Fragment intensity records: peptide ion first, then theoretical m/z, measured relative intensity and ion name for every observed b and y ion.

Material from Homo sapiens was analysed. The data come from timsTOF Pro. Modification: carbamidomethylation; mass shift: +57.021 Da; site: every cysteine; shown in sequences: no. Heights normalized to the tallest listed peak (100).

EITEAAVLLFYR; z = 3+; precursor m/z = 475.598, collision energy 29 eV
- 338.182, 80.2 y2
- 344.182, 55.7 b3
- 473.224, 49.1 b4
- 485.251, 61.1 y3
- 544.261, 29.3 b5
- 598.335, 69.5 y4
- 615.298, 68.3 b6
- 711.419, 100.0 y5
- 714.367, 56.3 b7
- 810.487, 79.6 y6
- 881.524, 41.9 y7
- 952.561, 57.5 y8

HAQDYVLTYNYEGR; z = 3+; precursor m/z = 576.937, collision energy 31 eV
- 337.162, 61.0 b3
- 361.183, 38.4 y3
- 452.189, 62.1 b4
- 464.730, 48.4 b8^2+
- 524.246, 31.6 y4
- 615.252, 80.5 b5
- 638.289, 62.6 y5
- 714.321, 100.0 b6
- 801.353, 41.1 y6
- 827.405, 25.8 b7
- 902.400, 38.9 y7
- 928.452, 86.3 b8
- 1015.484, 22.1 y8

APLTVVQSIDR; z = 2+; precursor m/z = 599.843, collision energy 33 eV
- 383.229, 73.2 b4
- 490.262, 32.2 y4
- 618.321, 55.4 y5
- 717.389, 100.0 y6
- 796.456, 51.8 b8
- 816.457, 78.6 y7
- 917.505, 35.7 y8
- 1030.589, 91.1 y9

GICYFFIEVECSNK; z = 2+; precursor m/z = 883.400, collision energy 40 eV
- 261.156, 40.1 y2
- 331.143, 65.4 b3
- 348.188, 45.6 y3
- 494.207, 71.9 b4
- 508.218, 41.0 y4
- 637.261, 88.0 y5
- 641.275, 12.9 b5
- 736.329, 41.9 y6
- 788.344, 45.2 b6
- 865.372, 100.0 y7
- 901.428, 30.0 b7
- 978.456, 43.3 y8
- 1030.470, 5.1 b8
- 1125.525, 63.6 y9
- 1129.539, 36.9 b9
- 1258.581, 30.9 b10
- 1272.593, 36.9 y10
- 1435.656, 44.2 y11
- 1595.687, 26.7 y12

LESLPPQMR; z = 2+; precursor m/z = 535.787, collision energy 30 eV
- 243.134, 100.0 b2
- 330.166, 60.0 b3
- 531.271, 45.2 y4
- 628.324, 41.7 y5
- 741.408, 5.2 y6
- 828.440, 55.2 y7

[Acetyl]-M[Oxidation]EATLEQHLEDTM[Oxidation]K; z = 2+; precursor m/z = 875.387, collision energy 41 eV
- 319.096, 34.5 b2
- 390.133, 71.1 b3
- 395.196, 32.4 y3
- 510.223, 36.6 y4
- 604.265, 48.6 b5
- 639.265, 100.0 y5
- 889.408, 28.2 y7
- 1017.467, 43.7 y8
- 1259.594, 43.0 y10
- 1355.578, 31.7 b11
- 1431.678, 40.8 y12

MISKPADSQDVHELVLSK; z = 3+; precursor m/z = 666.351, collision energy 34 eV
- 234.145, 65.1 y2
- 332.164, 47.7 b3
- 347.229, 100.0 y3
- 460.259, 26.2 b4
- 557.312, 40.1 b5
- 627.838, 71.5 y11^2+
- 655.314, 27.9 b12^2+
- 685.352, 55.2 y12^2+
- 688.424, 44.8 y6
- 720.870, 45.9 y13^2+
- 743.376, 44.8 b7
- 769.396, 57.0 y14^2+
- 825.483, 21.5 y7
- 876.960, 40.7 y16^2+
- 882.453, 7.6 b16^2+
- 924.551, 38.4 y8
- 1073.493, 12.8 b10
- 1172.562, 26.2 b11

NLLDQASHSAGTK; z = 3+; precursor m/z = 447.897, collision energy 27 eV
- 248.160, 55.7 y2
- 305.182, 72.8 y3
- 344.175, 91.2 y7^2+
- 376.219, 51.3 y4
- 463.251, 80.4 y5
- 501.236, 100.0 y10^2+
- 557.778, 67.1 y11^2+
- 600.310, 55.7 y6
- 687.342, 63.3 y7
- 758.379, 97.5 y8
- 886.438, 42.4 y9
- 1001.465, 38.6 y10
- 1037.501, 40.5 b10